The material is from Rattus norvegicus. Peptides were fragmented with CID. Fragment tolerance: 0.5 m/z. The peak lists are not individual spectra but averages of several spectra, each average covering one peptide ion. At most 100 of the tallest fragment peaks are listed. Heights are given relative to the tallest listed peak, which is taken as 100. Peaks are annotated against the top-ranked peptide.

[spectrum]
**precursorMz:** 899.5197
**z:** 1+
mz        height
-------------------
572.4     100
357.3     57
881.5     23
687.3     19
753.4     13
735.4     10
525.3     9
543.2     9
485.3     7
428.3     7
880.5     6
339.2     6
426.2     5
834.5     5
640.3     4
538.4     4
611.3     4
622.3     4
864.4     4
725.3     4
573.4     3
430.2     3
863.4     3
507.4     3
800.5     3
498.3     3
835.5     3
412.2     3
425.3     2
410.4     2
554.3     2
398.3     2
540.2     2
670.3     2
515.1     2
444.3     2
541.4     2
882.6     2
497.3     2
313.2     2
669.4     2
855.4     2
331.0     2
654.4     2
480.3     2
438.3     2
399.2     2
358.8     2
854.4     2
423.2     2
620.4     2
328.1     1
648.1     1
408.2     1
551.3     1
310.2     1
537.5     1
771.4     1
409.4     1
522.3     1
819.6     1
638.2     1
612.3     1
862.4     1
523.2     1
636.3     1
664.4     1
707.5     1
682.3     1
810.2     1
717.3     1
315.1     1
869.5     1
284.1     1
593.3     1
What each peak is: {"357.3": "y3", "525.3": "b6-18", "543.2": "b6", "572.4": "y6", "573.4": "y6 M+1", "687.3": "y7", "735.4": "b8-18", "753.4": "b8", "881.5": "p-18"}
Proposed peptide: VLDSGAPIK
Posterior probability: 99%
PTMs: none; Explained intensity: 62%; Bonds covered: 4 of 8; Species: Rattus norvegicus; Residues whose order the peaks leave open: V1-L2, S4-A6, P7-I8